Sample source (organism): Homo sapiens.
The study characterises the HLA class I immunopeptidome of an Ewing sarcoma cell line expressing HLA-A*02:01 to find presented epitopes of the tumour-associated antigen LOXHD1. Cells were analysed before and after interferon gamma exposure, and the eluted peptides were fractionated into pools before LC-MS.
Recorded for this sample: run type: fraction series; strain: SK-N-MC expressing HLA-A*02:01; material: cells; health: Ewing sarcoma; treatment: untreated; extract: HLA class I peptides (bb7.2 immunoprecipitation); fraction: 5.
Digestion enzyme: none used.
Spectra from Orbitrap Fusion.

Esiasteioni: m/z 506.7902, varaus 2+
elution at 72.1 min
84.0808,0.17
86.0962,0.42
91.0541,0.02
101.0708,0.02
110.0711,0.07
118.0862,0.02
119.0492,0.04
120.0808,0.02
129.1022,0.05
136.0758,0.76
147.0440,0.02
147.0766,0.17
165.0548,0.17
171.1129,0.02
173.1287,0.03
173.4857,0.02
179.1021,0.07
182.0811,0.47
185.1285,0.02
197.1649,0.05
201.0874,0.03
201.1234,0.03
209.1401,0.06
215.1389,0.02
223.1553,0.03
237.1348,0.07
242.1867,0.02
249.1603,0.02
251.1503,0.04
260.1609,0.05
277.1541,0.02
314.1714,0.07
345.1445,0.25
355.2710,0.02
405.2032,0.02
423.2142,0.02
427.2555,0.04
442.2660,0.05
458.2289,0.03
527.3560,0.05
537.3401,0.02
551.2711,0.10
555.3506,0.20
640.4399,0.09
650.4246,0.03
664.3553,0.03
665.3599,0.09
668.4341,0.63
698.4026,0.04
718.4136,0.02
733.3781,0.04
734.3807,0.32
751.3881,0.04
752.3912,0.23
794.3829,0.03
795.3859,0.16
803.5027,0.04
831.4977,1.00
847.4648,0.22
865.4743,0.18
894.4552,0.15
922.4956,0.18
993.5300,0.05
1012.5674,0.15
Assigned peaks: 831.4977 = b7, 136.0758 = imm(Y), 668.4341 = b6, 182.0811 = y1, 86.0962 = imm(L/I), 345.1445 = y2, 555.3506 = b5, 84.0808 = imm(K-NH3), 1012.5674 = parent, 640.4399 = a6, 314.1714 = int LAE, 527.3560 = a5, 442.2660 = b4, 427.2555 = int LAEI, 803.5027 = a7, 650.4246 = b6-H2O, 201.0874 = int AE, 458.2289 = y3, 537.3401 = b5-H2O, 277.1541 = int LY, 249.1603 = int LY-CO, 185.1285 = int LA, 242.1867 = b2
Candidate peptides:
1) KLAEILYY | very high
Calculated mass: 1011.5641 Da
Cleavages seen: 5 of 7
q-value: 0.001
Neutral mass: 1011.566 Da